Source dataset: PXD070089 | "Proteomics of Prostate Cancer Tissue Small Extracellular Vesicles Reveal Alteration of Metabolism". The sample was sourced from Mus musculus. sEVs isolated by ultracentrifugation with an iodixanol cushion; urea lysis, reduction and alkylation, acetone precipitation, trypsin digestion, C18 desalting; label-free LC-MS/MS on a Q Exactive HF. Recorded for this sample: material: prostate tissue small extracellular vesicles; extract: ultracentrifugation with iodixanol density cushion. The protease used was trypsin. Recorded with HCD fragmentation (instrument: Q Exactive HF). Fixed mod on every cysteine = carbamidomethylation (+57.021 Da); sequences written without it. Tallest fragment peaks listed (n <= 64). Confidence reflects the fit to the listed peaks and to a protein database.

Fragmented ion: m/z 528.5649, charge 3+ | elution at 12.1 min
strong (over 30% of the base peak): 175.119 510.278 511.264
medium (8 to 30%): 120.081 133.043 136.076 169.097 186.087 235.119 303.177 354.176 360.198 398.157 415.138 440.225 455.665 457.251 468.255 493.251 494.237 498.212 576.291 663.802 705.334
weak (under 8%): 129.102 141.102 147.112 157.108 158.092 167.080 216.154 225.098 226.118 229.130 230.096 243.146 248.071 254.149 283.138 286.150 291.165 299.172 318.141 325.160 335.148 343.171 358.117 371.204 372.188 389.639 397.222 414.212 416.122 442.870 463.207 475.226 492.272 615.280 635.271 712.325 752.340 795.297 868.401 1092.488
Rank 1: CPPHSHYELCQR (confident, 99%)
Modifications: only the fixed ones | Share of listed intensity explained: 26% | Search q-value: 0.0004 | Source protein: Mucin-2 (Fcgbpl1, E9PVG8) | Location: 718-729 | Organism: Mus musculus | Precursor neutral mass: 1582.673 Da
Fragment ions: a1 133.04, Imm-Y 136.08, y1-H2O 157.11, y1-NH3 158.09, y1 175.12, a2 230.10, y2-NH3 286.15, y2 303.18, y10+++ 442.87, y3 463.21, y11+++ 475.23, y4 576.29, y9++ 615.28, y10++ 663.80, y5 705.33, y11++ 712.33, y6 868.40, y8 1092.49